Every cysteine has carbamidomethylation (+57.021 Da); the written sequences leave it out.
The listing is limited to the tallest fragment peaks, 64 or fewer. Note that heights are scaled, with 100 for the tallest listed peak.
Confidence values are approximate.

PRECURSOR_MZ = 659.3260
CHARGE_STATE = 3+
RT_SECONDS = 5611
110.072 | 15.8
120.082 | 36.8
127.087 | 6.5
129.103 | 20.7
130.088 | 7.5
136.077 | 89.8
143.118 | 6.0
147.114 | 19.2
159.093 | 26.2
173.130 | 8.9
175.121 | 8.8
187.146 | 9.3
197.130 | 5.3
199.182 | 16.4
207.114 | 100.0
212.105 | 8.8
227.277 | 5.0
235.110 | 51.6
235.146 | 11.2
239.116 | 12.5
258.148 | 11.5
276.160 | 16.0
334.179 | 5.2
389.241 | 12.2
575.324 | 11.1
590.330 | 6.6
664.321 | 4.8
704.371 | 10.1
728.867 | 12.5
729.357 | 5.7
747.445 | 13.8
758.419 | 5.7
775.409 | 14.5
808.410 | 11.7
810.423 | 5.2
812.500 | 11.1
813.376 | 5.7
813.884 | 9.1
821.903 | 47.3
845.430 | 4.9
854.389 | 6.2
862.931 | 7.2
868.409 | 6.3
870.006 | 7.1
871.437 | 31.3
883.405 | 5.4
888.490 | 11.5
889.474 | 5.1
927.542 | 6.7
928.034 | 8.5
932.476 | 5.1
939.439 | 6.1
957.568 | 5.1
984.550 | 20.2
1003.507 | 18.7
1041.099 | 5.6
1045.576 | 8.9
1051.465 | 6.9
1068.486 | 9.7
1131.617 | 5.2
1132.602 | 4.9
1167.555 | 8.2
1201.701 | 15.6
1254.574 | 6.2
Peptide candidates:
* AYVWD[Dehydrated]NNKDLAEWLEK (0.85)
Monoisotopic mass: 1974.9476 Da; Share of listed intensity explained: 58%; Backbone bonds with an ion: 12 of 15; Measured neutral mass: 1974.956 Da
Labelled peaks: 129.103 y(1)-H2O | 130.088 y(1)-NH3 | 136.077 Y immonium | 147.114 y(1) | 159.093 W immonium | 207.114 a(2) | 235.110 b(2) | 258.148 y(2)-H2O | 276.160 y(2) | 334.179 b(3) | 389.241 y(3) | 575.324 y(4) | 704.371 y(5) | 728.867 y(12)^2 | 775.409 y(6) | 821.903 y(13)^2 | 862.931 y(14)-NH3^2 | 871.437 y(14)^2 | 888.490 y(7) | 1003.507 y(8) | 1131.617 y(9)

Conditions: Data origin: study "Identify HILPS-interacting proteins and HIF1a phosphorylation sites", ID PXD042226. Organism(s): Homo sapiens. The sample: material: RNA pull-down eluate; treatment: bait: biotinylated sense HILPS RNA. Digestion was done with trypsin. The mass spectrometer used was Q Exactive, with HCD as the fragmentation method.